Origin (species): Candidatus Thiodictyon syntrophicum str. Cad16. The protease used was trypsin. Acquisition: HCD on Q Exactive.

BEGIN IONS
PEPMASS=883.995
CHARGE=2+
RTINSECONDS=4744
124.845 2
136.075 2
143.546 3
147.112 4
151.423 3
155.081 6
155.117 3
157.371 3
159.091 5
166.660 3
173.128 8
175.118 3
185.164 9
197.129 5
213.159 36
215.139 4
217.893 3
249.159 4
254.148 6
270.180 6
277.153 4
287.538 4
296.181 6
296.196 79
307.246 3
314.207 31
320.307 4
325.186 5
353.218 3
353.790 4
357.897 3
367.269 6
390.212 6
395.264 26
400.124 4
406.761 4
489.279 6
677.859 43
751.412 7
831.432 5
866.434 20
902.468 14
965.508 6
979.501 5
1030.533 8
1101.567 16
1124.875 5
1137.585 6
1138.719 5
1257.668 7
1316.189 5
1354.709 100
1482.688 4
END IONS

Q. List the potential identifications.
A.
1) VLTVPGVAQAQVDVGWK (confidence 0.99)

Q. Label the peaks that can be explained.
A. 1354.709 (y13); 296.196 (b3-H2O); 677.859 (y13 2+); 213.159 (b2); 314.207 (b3); 395.264 (b4-H2O); 1101.567 (y10); 902.468 (y8); 185.164 (a2); 1030.533 (y9); 1257.668 (y12); 254.148 (int. VPG); 155.081 (int. PG); 489.279 (y4); 390.212 (y3); 831.432 (y7); 159.091 (immonium W); 197.129 (int. VP); 325.186 (int. PGVA); 147.112 (y1); 215.139 (int. LT); 353.218 (int. VPGV)

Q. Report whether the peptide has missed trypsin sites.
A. No.

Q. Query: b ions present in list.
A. b2 and b3.